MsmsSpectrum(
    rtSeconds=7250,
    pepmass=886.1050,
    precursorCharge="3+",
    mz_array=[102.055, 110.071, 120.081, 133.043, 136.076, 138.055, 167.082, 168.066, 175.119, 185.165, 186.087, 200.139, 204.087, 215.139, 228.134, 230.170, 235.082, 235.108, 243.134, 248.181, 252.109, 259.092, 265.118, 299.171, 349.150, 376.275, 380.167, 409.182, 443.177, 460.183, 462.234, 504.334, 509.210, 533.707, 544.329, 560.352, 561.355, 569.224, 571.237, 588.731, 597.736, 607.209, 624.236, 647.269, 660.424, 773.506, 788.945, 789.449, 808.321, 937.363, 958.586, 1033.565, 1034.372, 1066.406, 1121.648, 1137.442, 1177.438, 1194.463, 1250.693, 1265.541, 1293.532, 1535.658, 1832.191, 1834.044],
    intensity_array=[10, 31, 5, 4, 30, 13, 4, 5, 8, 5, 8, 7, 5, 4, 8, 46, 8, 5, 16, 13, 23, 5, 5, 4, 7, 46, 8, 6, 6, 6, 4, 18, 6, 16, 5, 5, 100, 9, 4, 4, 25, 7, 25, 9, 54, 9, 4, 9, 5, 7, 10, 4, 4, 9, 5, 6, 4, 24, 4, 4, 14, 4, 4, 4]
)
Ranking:
  NHQEDPSEEAGVLEYANLVGQK[TMT6plex] (99%)
Theoretical neutral mass: 2655.2979 Da
Mass error: -1.8 ppm
Protein match: Arginyl-tRNA--protein transferase 1 (Ate1, Q9Z2A5)
Residues: 485-506
Organism: Mus musculus
Interpreted peaks:
m/z 102.055: Imm-E
m/z 110.071: Imm-H
m/z 136.076: Imm-Y
m/z 186.087: internal-AN
m/z 200.139: internal-NL-CO
m/z 215.139: internal-LE-CO
m/z 228.134: internal-NL
m/z 230.170: cleaved tag
m/z 235.082: b2-NH3
m/z 235.108: internal-YA
m/z 243.134: internal-LE
m/z 252.109: b2
m/z 259.092: internal-EE
m/z 299.171: internal-ANL
m/z 349.150: internal-YAN
m/z 376.275: y1
m/z 380.167: b3
m/z 443.177: internal-PSEE
m/z 460.183: b8-H2O^2+
m/z 462.234: internal-YANL
m/z 504.334: y2
m/z 509.210: b4
m/z 533.707: b9^2+
m/z 544.329: y3-NH3
m/z 561.355: y3
m/z 569.224: b10^2+
m/z 571.237: internal-PSEEAG
m/z 588.731: b11-H2O^2+
m/z 597.736: b11^2+
m/z 607.209: b5-NH3
m/z 624.236: b5
m/z 647.269: b12^2+
m/z 660.424: y4
m/z 773.506: y5
m/z 808.321: b7
m/z 937.363: b8
m/z 958.586: y7
m/z 1066.406: b9
m/z 1121.648: y8
m/z 1137.442: b10
m/z 1177.438: b11-NH3
m/z 1194.463: b11
m/z 1250.693: y9
m/z 1265.541: a12
m/z 1293.532: b12
m/z 1535.658: b14

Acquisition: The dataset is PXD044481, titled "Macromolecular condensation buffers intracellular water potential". The specimen is from Mus musculus. Conditions of this sample: material: primary lung fibroblasts; tmt channels: control, hypoosmotic, hyperosmotic, low temperature, high temperature (duplicates) mixed in one run. Enzymatic digestion was performed using trypsin. Instrument = Q Exactive; fragmentation = HCD.